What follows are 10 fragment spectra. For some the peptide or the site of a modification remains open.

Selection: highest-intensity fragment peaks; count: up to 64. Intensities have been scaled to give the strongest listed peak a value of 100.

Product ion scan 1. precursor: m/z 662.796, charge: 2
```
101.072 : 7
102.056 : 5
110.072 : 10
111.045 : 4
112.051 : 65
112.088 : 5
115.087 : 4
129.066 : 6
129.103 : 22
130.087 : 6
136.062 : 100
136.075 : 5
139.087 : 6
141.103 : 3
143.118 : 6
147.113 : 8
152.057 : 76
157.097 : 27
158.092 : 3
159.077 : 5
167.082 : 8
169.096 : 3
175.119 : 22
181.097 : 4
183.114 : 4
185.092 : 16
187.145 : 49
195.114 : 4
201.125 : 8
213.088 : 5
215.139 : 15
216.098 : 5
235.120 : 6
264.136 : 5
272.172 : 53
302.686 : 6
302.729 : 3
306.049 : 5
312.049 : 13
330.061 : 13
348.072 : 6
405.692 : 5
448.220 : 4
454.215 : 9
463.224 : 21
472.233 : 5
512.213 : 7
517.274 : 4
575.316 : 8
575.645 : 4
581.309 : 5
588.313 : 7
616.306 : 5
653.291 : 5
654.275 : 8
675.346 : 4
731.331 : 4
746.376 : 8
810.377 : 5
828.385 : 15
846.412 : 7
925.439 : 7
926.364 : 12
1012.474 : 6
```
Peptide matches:
* TISPPDSTSS[+79.9663]PR 70%
* TISPPDS[+79.9663]TSSPR 15%
* TISPPDSTS[+79.9663]SPR 5%
* TISPPDST[+79.9663]SSPR 5%
The peaks do not settle the modification site.
Observed mass: 1323.577 Da
Annotation (best match):
112.088  Imm-R-NH3
158.092  y1-NH3
175.119  y1
187.145  a2
215.139  b2
272.172  y2
463.224  y9-H3PO4^2
512.213  y9^2
616.306  y6-H3PO4
654.275  precursor-NH3^2
731.331  y7-H3PO4
828.385  y8-H3PO4
925.439  y9-H3PO4
926.364  y8
1012.474  y10-H3PO4

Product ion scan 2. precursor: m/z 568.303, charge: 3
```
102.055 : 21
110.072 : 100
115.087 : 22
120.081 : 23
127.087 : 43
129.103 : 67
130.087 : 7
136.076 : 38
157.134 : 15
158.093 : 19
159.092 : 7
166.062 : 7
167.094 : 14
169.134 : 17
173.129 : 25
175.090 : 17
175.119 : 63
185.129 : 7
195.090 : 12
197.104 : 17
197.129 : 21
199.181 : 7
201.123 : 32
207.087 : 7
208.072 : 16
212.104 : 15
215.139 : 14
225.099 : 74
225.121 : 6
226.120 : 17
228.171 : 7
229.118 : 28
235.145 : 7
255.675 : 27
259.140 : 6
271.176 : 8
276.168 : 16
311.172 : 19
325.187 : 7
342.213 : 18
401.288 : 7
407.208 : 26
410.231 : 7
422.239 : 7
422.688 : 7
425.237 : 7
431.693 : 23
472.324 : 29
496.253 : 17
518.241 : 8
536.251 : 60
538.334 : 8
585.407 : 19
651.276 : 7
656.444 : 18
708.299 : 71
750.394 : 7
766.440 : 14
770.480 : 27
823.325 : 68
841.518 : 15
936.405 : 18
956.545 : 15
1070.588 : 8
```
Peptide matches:
* SHSLAHNDANALALIR 99%
Backbone bonds with an ion: 11 of 15; Observed mass: 1701.887 Da
Annotation:
110.072  Imm-H
158.093  y1-NH3
175.119  y1
197.104  a2
207.087  b2-H2O
225.099  b2
271.176  y2-NH3
401.288  y3
407.208  b4-H2O
422.688  b8-H2O^2
431.693  b8^2
472.324  y4
496.253  b5
585.407  y5
656.444  y6
770.480  y7
841.518  y8
956.545  y9
1070.588  y10

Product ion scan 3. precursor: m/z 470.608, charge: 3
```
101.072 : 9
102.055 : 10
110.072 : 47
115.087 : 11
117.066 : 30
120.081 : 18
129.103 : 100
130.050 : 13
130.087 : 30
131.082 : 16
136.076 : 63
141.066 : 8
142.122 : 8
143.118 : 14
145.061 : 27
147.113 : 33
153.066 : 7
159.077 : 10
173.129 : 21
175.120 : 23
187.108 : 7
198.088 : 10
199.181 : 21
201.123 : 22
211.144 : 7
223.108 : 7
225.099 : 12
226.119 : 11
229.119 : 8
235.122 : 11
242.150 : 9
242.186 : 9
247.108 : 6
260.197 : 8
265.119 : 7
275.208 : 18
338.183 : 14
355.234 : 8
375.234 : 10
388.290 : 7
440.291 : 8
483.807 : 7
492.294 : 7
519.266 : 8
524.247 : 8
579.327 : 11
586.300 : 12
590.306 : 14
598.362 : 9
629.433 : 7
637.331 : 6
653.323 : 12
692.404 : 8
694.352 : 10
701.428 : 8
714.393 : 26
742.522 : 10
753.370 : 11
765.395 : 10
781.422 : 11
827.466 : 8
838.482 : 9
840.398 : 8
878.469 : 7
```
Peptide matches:
* GSADLSHIQIIKK 99%
Backbone bonds with an ion: 8 of 12; Observed mass: 1408.802 Da
Annotation:
101.072  Imm-Q
110.072  Imm-H
117.066  a2
129.103  y1-H2O
130.087  y1-NH3
145.061  b2
147.113  y1
198.088  b3-H2O
275.208  y2
338.183  int LSH
355.234  int IQI
388.290  y3
440.291  y7^2
483.807  y8^2
492.294  int HIQI
629.433  y5
742.522  y6

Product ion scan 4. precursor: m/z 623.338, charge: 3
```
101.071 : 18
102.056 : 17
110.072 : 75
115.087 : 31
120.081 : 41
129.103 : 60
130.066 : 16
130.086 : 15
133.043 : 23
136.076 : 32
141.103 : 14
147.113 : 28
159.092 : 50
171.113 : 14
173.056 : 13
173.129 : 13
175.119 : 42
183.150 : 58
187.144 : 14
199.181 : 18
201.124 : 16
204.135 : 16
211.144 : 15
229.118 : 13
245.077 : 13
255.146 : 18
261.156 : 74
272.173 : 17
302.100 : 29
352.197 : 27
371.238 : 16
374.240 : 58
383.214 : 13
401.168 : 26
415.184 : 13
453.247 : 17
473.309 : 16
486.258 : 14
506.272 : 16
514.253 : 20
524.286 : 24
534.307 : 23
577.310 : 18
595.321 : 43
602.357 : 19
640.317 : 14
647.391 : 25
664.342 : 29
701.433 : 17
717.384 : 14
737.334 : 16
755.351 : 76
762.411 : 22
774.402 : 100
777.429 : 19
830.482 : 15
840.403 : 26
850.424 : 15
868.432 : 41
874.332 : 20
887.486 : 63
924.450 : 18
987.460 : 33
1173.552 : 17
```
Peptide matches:
* TIHTAAC[+57.0215]LIIGDEVLGGK 99%
Backbone bonds with an ion: 15 of 17; Observed mass: 1866.992 Da
Annotation:
102.056  Imm-E
110.072  Imm-H
129.103  y1-H2O
130.086  y1-NH3
133.043  Imm-C(cam)
147.113  y1
171.113  int IG
173.056  int GD
187.144  a2
201.124  int EV-CO
204.135  y2
229.118  int EV
245.077  int DE
261.156  y3
302.100  int GDE
352.197  b3
374.240  y4
401.168  int GDEV
415.184  int IGDE
453.247  b4
473.309  y5
506.272  b5-H2O
524.286  b5
577.310  b6-H2O
595.321  b6
602.357  y6
717.384  y7
737.334  b7-H2O
755.351  b7
774.402  y8
850.424  b8-H2O
868.432  b8
887.486  y9

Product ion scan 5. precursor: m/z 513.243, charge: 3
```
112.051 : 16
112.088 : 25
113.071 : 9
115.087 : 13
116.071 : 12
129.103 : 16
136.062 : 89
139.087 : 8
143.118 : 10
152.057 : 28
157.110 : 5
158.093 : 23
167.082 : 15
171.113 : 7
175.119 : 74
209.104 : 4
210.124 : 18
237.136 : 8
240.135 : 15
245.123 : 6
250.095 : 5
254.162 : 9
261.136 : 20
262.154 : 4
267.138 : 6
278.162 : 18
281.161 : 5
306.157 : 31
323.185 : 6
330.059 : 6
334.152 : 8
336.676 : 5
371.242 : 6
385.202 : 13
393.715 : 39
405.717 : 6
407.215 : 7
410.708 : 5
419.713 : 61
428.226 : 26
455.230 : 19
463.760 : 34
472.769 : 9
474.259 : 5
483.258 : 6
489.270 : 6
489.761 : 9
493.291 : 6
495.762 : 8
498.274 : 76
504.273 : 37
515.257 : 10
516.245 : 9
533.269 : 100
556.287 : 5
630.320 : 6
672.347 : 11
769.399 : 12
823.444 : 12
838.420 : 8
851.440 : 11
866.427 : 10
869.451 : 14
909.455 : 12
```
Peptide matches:
* RPTTAAS[+79.9663]TTTASHR 40%
* RPTTAAST[+79.9663]TTASHR 20%
* RPT[+79.9663]TAASTTTASHR 15%
* RPTT[+79.9663]AASTTTASHR 10%
The peaks do not settle the modification site.
Observed mass: 1536.707 Da
Annotation (best match):
112.088  Imm-R-NH3
157.110  y1-H2O
158.093  y1-NH3
175.119  y1
237.136  b2-NH3
254.162  b2
336.676  y6^2
672.347  y6
869.451  b9-H3PO4

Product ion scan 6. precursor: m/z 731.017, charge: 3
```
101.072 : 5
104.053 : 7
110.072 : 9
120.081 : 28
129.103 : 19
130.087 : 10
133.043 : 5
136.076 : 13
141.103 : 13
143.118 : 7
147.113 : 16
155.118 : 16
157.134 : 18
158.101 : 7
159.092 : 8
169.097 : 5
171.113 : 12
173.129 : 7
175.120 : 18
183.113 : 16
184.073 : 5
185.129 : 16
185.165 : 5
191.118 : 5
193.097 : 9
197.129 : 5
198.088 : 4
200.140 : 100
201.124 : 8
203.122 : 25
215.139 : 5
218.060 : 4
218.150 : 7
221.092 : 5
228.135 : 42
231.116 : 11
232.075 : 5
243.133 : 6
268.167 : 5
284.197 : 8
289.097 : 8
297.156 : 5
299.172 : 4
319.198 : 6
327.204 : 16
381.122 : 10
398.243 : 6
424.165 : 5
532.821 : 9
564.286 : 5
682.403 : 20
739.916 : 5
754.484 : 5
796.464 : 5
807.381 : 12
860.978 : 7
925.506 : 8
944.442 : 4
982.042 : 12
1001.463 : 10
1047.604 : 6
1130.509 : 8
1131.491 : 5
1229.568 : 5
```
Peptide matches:
* NIVAIAC[+57.0215]GYVEGHGWNMTAK 99%
Backbone bonds with an ion: 12 of 19; Observed mass: 2190.029 Da
Annotation:
104.053  Imm-M
110.072  Imm-H
129.103  y1-H2O
130.087  y1-NH3
133.043  Imm-C(cam)
136.076  Imm-Y
143.118  int VA-CO
147.113  y1
157.134  int AI-CO
159.092  Imm-W
171.113  int VA
185.129  int AI
193.097  int GY-CO
200.140  a2
201.124  y2-NH3
218.060  int C[+57.0215]G
218.150  y2
221.092  int GY
228.135  b2
232.075  int AC[+57.0215]
284.197  int IVA
289.097  int AC[+57.0215]G
319.198  y3
327.204  b3
381.122  int C[+57.0215]GY
398.243  b4
564.286  y5
807.381  y7
944.442  y8
1001.463  y9
1130.509  y10
1229.568  y11

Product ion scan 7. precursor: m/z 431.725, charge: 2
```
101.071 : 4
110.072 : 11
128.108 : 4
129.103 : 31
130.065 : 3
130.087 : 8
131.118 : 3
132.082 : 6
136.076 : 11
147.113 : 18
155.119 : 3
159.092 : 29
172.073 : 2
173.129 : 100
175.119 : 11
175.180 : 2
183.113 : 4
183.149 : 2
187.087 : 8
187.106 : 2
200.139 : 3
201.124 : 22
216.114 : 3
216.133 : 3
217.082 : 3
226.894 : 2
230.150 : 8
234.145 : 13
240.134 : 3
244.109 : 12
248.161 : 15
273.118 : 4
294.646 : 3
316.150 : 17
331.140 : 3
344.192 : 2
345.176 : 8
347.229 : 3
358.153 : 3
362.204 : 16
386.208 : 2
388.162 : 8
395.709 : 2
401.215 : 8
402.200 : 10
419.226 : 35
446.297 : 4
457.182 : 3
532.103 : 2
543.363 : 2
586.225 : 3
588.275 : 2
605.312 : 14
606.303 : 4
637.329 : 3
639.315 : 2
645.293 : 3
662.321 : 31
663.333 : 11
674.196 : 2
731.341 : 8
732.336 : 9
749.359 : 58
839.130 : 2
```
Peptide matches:
* KESGWQK 65%
Observed mass: 861.435 Da
Annotation:
101.071  Imm-Q
129.103  y1-H2O
130.087  y1-NH3
147.113  y1
159.092  Imm-W
230.150  a2
240.134  b2-H2O
294.646  b5^2
345.176  b3
402.200  b4
588.275  b5
605.312  y5

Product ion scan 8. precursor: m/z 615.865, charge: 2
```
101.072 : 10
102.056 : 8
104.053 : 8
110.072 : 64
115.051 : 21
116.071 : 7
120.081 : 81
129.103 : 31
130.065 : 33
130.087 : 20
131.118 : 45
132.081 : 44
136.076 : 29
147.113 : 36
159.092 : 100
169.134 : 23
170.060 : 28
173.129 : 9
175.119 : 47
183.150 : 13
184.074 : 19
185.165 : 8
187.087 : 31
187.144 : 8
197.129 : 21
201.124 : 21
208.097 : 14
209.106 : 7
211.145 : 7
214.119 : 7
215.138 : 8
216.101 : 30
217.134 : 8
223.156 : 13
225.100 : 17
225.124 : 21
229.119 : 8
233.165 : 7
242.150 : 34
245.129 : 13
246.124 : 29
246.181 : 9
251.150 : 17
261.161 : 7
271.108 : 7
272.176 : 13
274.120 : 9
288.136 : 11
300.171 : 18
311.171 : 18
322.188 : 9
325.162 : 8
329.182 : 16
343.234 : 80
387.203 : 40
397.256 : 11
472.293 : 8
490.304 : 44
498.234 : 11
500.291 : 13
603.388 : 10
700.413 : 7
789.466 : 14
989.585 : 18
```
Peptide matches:
* IQSLWIFPVK 99%
Backbone bonds with an ion: 8 of 9; Observed mass: 1229.715 Da
Annotation:
101.072  Imm-Q
120.081  Imm-F
129.103  y1-H2O
130.087  y1-NH3
147.113  y1
159.092  Imm-W
225.124  b2-NH3
242.150  b2
246.181  y2
311.171  b3-H2O
329.182  b3
343.234  y3
387.203  int SLW
472.293  y4-H2O
490.304  y4
603.388  y5
789.466  y6
989.585  y8

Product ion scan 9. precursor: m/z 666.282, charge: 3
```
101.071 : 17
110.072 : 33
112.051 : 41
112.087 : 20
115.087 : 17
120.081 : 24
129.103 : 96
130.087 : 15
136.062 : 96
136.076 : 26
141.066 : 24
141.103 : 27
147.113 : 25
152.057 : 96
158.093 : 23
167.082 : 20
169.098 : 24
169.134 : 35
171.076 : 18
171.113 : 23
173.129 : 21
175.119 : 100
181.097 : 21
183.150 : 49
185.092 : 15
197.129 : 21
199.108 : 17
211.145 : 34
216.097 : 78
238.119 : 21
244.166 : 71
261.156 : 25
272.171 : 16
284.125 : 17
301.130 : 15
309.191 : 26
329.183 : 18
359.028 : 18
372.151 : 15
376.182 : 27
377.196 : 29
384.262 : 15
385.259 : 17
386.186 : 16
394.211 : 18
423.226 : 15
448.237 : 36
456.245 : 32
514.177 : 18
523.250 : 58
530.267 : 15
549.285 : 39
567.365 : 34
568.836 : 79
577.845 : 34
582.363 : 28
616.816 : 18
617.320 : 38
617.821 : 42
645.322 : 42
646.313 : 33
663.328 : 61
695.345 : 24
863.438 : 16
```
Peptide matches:
* GT[+79.9663]PVGEPADDDSLNTAAMR 95%
Backbone bonds with an ion: 6 of 18; Observed mass: 1995.824 Da
Annotation:
112.087  Imm-R-NH3
141.066  b2-H3PO4
158.093  y1-NH3
175.119  y1
238.119  b3-H3PO4
284.125  int GEP
329.183  int LNT
377.196  y3
394.211  b5-H3PO4
423.226  y8-H2O^2
448.237  y4
514.177  int PADDD
523.250  b6-H3PO4
549.285  y5
645.322  y6-H2O
663.328  y6
863.438  y8

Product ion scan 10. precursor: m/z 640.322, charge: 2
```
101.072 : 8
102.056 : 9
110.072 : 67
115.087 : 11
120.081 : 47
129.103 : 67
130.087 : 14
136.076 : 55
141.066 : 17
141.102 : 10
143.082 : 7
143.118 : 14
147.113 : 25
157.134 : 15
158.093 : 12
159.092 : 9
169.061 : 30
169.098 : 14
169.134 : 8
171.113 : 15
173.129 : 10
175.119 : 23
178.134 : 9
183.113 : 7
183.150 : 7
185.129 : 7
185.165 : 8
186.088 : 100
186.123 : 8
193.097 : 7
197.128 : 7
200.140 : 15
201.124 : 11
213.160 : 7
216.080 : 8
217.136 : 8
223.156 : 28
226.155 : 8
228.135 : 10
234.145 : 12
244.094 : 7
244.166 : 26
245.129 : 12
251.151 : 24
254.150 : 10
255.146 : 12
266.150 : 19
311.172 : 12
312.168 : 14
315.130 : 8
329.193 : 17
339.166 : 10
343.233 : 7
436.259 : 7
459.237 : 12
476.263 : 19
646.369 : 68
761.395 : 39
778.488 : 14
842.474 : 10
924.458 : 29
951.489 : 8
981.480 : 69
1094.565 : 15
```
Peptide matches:
* ANLGYDGLFGPR 99%
Backbone bonds with an ion: 8 of 11; Observed mass: 1278.629 Da
Annotation:
120.081  Imm-F
136.076  Imm-Y
143.118  int LG-CO
158.093  a2
169.061  b2-NH3
171.113  int LG
175.119  y1
186.088  b2
200.140  int NL-CO
228.135  int NL
255.146  y2-NH3
312.168  y3-NH3
329.193  y3
339.166  b4-NH3
459.237  y4-NH3
476.263  y4
646.369  y6
761.395  y7
924.458  y8
981.480  y9
1094.565  y10

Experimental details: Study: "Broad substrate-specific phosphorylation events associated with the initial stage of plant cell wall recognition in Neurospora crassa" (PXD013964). The sample analysed here came from Neurospora crassa. The peptides result from digestion with trypsin. Spectrometer: Q Exactive.